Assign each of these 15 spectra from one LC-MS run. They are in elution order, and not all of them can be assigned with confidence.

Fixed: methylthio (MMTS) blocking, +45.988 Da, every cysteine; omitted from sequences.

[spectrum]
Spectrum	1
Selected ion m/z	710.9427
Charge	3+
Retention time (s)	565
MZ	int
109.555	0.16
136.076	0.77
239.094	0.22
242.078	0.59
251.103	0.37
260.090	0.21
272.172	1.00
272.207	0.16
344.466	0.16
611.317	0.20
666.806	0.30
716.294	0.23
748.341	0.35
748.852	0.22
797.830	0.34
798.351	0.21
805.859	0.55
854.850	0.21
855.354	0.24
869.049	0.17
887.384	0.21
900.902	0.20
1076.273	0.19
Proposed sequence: no reliable match

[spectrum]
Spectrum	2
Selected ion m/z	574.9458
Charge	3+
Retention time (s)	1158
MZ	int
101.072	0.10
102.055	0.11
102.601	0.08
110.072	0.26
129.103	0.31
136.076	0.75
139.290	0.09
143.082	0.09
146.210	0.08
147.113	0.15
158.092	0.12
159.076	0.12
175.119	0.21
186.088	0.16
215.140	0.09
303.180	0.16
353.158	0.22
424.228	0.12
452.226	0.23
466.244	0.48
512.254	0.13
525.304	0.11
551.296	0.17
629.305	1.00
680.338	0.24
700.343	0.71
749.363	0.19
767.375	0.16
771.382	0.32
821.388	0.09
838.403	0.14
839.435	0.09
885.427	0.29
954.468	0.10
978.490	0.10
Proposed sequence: unknown

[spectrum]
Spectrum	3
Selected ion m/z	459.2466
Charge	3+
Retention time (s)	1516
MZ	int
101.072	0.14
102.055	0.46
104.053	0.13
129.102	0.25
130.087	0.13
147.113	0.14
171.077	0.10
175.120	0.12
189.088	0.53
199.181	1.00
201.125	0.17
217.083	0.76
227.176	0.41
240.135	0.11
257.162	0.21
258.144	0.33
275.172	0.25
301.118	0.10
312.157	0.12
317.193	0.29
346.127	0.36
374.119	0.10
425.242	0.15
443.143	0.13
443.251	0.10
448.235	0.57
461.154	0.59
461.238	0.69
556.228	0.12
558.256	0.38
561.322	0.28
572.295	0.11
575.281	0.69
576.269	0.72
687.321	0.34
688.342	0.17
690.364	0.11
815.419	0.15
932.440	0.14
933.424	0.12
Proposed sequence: KVVEETELMAAR
Estimated confidence: 90%
Alternatives: n/a
Explained peaks:
102.055 imm(E)
104.053 imm(M)
175.120 y1
317.193 y3
448.235 y4
561.322 y5
690.364 y6
815.419 b7

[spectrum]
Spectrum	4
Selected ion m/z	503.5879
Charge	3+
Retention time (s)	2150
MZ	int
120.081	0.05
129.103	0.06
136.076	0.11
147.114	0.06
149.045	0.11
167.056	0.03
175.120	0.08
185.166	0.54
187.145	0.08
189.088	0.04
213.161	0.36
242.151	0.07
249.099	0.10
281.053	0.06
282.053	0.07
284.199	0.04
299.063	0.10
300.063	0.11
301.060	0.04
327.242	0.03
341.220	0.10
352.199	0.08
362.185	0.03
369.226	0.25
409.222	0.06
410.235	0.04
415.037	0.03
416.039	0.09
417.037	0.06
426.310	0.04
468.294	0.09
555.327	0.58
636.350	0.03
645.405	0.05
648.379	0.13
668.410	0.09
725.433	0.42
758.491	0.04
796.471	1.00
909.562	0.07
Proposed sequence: KPNPYDSANIFSR
Estimated confidence: 90%
Alternatives: n/a
Explained peaks:
120.081 imm(F)
136.076 imm(Y)
175.120 y1
409.222 y3
636.350 y5

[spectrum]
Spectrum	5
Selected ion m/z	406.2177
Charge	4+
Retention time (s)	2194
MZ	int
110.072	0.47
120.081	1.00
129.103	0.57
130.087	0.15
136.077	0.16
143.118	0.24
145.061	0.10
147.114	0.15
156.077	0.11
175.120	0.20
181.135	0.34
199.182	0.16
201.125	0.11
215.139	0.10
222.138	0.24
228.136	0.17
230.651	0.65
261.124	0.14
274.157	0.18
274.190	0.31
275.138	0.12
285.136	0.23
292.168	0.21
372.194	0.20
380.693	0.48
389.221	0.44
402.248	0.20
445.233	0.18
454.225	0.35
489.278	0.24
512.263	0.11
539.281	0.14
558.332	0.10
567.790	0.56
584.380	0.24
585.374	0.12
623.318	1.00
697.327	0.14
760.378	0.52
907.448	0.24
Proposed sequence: KYPVGGIFHGYEVR
Estimated confidence: 99%
Alternatives: n/a
Explained peaks:
110.072 imm(H)
120.081 imm(F)
136.077 imm(Y)
175.120 y1
228.136 internal-GGI
261.124 internal-YP
274.157 b2-H2O
274.190 y2
275.138 b2-NH3
285.136 internal-FH
292.168 b2
372.194 b3-NH3
380.693 y6^2
389.221 b3
454.225 y7^2
539.281 y9^2
567.790 y10^2
623.318 y5
760.378 y6
907.448 y7

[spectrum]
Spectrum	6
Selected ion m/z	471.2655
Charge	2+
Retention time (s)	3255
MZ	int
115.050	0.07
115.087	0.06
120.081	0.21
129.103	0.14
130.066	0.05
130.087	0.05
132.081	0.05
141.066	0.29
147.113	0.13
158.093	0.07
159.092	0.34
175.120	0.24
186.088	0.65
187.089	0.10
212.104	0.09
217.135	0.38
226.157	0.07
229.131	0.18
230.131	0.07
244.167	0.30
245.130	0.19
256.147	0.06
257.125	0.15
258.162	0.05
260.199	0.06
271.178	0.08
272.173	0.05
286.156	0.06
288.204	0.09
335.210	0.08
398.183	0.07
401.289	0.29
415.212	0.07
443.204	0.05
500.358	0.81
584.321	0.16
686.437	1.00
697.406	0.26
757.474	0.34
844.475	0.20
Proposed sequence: PFLGPWPK
Estimated confidence: 90%
Alternatives: n/a
Explained peaks:
120.081 imm(F)
129.103 y1-H2O
130.087 y1-NH3
147.113 y1
159.092 imm(W)
217.135 a2
226.157 y2-H2O
244.167 y2
245.130 b2
584.321 y5
697.406 y6
844.475 y7

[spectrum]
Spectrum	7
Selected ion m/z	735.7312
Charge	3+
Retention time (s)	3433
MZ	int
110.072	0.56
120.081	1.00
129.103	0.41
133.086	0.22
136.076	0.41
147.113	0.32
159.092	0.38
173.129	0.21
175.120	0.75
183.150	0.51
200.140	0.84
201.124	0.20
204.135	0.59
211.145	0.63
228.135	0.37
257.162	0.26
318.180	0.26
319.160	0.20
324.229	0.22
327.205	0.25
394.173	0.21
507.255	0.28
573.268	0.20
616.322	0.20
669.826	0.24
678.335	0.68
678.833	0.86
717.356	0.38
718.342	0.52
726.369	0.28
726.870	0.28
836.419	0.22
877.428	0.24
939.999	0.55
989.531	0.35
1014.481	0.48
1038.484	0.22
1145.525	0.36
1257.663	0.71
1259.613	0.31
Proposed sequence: NLVSLINGHPYLEVAHVSSR
Estimated confidence: 90%
Alternatives: n/a
Explained peaks:
110.072 imm(H)
136.076 imm(Y)
175.120 y1
200.140 a2
228.135 b2
327.205 b3
726.369 y13^2
726.870 y13^2+i
939.999 y17^2
989.531 y18^2
1257.663 y11

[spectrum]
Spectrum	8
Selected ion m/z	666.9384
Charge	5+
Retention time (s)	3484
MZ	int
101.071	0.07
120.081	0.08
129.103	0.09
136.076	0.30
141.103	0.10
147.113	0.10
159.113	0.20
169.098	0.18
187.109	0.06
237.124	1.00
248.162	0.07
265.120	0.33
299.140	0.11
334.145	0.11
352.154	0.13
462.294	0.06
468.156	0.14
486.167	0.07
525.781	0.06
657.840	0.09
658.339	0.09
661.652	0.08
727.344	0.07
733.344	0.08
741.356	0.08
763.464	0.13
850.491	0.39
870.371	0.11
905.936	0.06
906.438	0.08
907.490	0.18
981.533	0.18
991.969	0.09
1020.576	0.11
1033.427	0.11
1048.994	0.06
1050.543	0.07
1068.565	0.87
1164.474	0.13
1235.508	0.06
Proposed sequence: YYQSKPLIEHHDINEDNTLLGNYEALIK
Estimated confidence: 60%
Alternatives: n/a
Explained peaks:
101.071 imm(Q)
129.103 y1-H2O
136.076 imm(Y)
147.113 y1
299.140 a2
661.652 b16^3
733.344 b18^3
907.490 y8
991.969 b16^2
1020.576 y9
1048.994 b17^2

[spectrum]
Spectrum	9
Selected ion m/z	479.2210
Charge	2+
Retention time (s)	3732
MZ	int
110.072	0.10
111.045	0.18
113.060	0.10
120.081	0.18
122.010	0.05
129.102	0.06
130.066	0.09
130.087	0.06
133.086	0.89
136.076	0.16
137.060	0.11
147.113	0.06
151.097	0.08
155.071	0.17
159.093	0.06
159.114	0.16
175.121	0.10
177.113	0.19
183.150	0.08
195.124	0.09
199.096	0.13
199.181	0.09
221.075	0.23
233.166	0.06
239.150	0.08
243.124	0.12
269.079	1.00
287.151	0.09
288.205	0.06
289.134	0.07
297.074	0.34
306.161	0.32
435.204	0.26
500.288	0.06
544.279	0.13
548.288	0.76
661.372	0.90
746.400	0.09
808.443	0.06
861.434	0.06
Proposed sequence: CFIIEMR
Estimated confidence: 99%
Alternatives: n/a
Explained peaks:
120.081 imm(F)
122.010 a1
175.121 y1
269.079 a2
289.134 y2-NH3
297.074 b2
306.161 y2
435.204 y3
548.288 y4
661.372 y5
808.443 y6

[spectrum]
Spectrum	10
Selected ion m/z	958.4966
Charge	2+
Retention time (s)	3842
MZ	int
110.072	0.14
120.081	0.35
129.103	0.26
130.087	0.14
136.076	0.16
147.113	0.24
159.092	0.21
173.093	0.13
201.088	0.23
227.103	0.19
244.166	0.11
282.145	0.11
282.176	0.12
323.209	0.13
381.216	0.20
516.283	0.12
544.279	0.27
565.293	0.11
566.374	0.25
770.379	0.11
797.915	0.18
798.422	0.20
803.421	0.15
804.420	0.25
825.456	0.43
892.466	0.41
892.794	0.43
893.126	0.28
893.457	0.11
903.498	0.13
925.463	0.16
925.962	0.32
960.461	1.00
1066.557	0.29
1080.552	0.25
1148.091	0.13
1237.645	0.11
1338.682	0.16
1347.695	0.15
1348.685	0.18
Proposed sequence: AELSGLNTEVVGIEDIEK
Estimated confidence: 60%
Alternatives: n/a
Explained peaks:
129.103 y1-H2O
130.087 y1-NH3
147.113 y1
173.093 a2
201.088 b2
803.421 y7

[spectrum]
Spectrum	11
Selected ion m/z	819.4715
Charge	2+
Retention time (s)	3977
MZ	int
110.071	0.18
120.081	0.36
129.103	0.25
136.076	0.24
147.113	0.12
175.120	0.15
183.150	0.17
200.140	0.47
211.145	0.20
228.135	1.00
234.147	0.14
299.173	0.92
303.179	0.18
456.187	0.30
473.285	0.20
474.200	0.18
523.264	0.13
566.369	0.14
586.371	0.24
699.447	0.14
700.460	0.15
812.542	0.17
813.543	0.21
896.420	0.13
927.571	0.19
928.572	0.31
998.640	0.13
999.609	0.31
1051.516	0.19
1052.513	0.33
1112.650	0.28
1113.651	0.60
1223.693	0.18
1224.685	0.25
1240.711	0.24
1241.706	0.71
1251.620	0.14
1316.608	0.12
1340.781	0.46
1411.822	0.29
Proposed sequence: not identified

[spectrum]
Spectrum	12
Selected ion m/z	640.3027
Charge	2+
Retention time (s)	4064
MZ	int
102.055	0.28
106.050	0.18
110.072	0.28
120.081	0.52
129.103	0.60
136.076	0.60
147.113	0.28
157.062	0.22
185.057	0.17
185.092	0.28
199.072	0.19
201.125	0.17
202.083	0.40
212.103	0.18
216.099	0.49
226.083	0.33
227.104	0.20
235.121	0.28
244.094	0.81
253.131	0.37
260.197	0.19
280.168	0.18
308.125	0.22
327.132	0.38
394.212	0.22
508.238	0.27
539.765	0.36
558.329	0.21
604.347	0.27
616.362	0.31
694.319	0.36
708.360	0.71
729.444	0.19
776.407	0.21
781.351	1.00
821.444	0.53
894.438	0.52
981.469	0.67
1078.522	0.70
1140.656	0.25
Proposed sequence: SNPSLSWAICR
Estimated confidence: 99%
Alternatives: n/a
Explained peaks:
185.057 b2-NH3
202.083 b2
508.238 y4
539.765 y9^2
694.319 y5
781.351 y6
894.438 y7
981.469 y8
1078.522 y9

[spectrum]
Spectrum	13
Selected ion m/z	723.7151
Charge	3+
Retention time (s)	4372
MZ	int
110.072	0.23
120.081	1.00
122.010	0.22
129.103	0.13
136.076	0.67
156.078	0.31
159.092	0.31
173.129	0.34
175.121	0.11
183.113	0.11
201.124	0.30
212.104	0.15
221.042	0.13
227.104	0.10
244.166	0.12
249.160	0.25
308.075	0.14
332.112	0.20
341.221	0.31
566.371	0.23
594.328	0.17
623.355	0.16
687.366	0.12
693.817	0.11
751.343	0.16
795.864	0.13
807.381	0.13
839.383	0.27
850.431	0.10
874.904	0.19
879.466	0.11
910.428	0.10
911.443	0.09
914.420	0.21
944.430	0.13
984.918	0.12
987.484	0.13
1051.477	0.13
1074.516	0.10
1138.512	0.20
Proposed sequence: no peptide assigned

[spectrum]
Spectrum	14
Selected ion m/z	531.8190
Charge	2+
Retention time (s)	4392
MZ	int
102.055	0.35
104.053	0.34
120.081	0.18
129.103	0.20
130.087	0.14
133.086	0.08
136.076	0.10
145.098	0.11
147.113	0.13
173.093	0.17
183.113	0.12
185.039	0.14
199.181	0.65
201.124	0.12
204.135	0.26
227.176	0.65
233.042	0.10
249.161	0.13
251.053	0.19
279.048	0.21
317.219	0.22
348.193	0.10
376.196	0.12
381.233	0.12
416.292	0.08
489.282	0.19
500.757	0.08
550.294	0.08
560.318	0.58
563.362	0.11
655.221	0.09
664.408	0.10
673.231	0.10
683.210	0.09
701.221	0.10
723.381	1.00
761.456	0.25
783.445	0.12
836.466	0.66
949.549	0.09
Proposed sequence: no reliable match

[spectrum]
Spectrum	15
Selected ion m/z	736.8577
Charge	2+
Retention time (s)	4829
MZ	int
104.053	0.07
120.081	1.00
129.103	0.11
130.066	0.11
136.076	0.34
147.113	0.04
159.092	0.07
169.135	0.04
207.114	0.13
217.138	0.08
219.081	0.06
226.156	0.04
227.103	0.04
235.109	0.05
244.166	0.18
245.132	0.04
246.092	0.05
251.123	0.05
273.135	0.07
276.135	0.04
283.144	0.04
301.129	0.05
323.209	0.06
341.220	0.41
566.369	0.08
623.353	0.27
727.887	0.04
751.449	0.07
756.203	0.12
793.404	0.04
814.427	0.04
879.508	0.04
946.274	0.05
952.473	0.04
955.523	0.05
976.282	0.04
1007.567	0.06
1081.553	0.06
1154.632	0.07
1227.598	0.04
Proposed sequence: DMDGVSIFYNLAK
Estimated confidence: 60%
Alternatives: n/a
Explained peaks:
104.053 imm(M)
120.081 imm(F)
129.103 y1-H2O
136.076 imm(Y)
147.113 y1
219.081 a2
955.523 y8

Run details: Organism(s): Saccharomyces cerevisiae. The sample: material: mitochondria; method: Orbitrap Exploris 480, DDA positive mode. The proteins underwent trypsin digestion.